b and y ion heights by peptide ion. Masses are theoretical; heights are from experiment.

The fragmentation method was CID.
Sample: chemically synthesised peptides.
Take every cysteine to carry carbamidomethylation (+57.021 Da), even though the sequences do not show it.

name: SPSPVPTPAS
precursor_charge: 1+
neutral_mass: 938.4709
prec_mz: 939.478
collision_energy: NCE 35
mz_array: [272.124, 274.140, 369.177, 375.187, 468.245, 472.240, 565.298, 571.309, 666.346, 668.361, 755.393, 763.398, 834.436, 852.446]
intensity_array: [1, 20, 2, 3, 31, 100, 2, 4, 37, 56, 38, 1, 42, 4]
label: ["b3", "y3", "b4", "y4", "b5", "y5", "b6", "y6", "b7", "y7", "y8", "b8", "b9", "y9"]

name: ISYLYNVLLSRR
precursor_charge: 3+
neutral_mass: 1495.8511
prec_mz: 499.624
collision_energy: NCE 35
mz_array: [166.114, 175.119, 201.123, 209.630, 266.172, 322.714, 331.220, 364.187, 418.252, 429.269, 477.271, 510.801, 531.336, 567.343, 640.334, 644.420, 648.875, 661.877, 692.391, 754.377, 853.445, 966.529, 1079.614]
intensity_array: [1, 1, 8, 1, 1, 1, 1, 1, 1, 1, 2, 14, 1, 13, 1, 1, 100, 1, 53, 1, 1, 1, 1]
label: ["y2^2+", "y1", "b2", "y3^2+", "y4^2+", "y5^2+", "y2", "b3", "y3", "y7^2+", "b4", "y8^2+", "y4", "y9^2+", "b5", "y5", "y10^2+", "b11^2+", "y11^2+", "b6", "b7", "b8", "b9"]

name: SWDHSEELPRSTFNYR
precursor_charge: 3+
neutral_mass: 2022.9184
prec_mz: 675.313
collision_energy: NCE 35
mz_array: [274.119, 300.150, 338.182, 350.674, 389.146, 394.190, 436.164, 452.225, 472.241, 492.707, 520.767, 526.204, 541.233, 577.309, 599.294, 613.237, 619.283, 641.831, 700.341, 706.352, 713.323, 742.279, 749.868, 786.857, 787.373, 818.397, 843.879, 871.322, 875.911, 925.411, 943.474, 968.950, 984.406, 1040.527, 1081.458, 1153.611, 1237.560, 1324.592, 1411.696]
intensity_array: [6, 1, 2, 1, 4, 1, 1, 1, 2, 1, 12, 8, 3, 51, 4, 6, 7, 30, 2, 17, 2, 7, 81, 6, 6, 70, 7, 15, 100, 4, 1, 1, 4, 1, 1, 1, 1, 1, 1]
label: ["b2", "y4^2+", "y2", "y5^2+", "b3", "y6^2+", "b7^2+", "y3", "y7^2+", "b8^2+", "y8^2+", "b4", "b9^2+", "y9^2+", "y4", "b5", "b10^2+", "y10^2+", "y5", "y11^2+", "b12^2+", "b6", "y12^2+", "b13^2+", "y6", "y13^2+", "b14^2+", "b7", "y14^2+", "b15^2+", "y7", "y15^2+", "b8", "y8", "b9", "y9", "b10", "b11", "y11"]

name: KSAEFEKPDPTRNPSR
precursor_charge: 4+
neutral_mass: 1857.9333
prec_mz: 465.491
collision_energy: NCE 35
mz_array: [175.119, 180.106, 216.134, 237.127, 244.137, 262.151, 274.145, 276.488, 282.145, 287.171, 306.496, 314.830, 315.178, 344.838, 347.181, 359.204, 365.701, 389.879, 414.228, 416.214, 432.893, 459.240, 471.741, 473.247, 481.916, 500.920, 516.753, 520.268, 524.930, 533.271, 548.609, 562.281, 563.282, 565.280, 584.315, 615.804, 629.348, 648.836, 692.325, 722.371, 730.395, 786.892, 799.402, 820.420, 822.410, 827.448, 917.473, 1032.500]
intensity_array: [1, 1, 1, 1, 1, 1, 1, 1, 1, 1, 1, 1, 1, 1, 7, 1, 1, 2, 100, 2, 1, 1, 1, 1, 6, 1, 23, 22, 3, 1, 7, 1, 1, 1, 3, 1, 1, 2, 4, 2, 1, 1, 1, 1, 1, 1, 1, 1]
label: ["y1", "y3^2+", "b2", "y4^2+", "y6^3+", "y2", "b7^3+", "y7^3+", "b5^2+", "b3", "b8^3+", "y8^3+", "y5^2+", "b9^3+", "y9^3+", "y3", "y6^2+", "y10^3+", "y7^2+", "b4", "y11^3+", "b8^2+", "y8^2+", "y4", "y12^3+", "b13^3+", "b9^2+", "y9^2+", "y13^3+", "b14^3+", "y14^3+", "b15^3+", "b5", "b10^2+", "y10^2+", "b11^2+", "y5", "y11^2+", "b6", "y12^2+", "y6", "y13^2+", "b14^2+", "b7", "y14^2+", "y7", "b8", "b9"]